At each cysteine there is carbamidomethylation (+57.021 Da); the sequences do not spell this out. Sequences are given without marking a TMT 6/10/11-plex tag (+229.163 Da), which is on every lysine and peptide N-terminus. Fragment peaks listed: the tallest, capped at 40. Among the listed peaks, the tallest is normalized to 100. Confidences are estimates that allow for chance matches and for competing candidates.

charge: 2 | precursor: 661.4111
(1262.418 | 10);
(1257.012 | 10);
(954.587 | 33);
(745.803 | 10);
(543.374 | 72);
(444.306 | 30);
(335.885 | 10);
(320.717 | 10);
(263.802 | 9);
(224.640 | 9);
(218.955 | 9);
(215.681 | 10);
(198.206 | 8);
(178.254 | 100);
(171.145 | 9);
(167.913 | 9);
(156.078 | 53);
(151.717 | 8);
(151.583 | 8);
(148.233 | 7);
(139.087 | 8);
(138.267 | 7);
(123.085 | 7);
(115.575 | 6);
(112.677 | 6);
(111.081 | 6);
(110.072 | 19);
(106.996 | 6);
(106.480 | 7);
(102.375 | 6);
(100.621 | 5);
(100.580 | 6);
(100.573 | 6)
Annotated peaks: {"156.078": "y1 +H", "444.306": "b2 +TL", "543.374": "b3 +V", "954.587": "b7", "110.072": "imm H"}
Best candidate: TLVPLSNIVH
P(correct): 55%
Measured neutral mass: 1320.808 Da

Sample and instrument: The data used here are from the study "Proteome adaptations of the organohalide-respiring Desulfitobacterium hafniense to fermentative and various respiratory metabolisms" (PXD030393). Sample origin: Desulfitobacterium hafniense DCB-2. enzyme=trypsin. The fragmentation method was HCD, and the measurements were made on Orbitrap Fusion Lumos.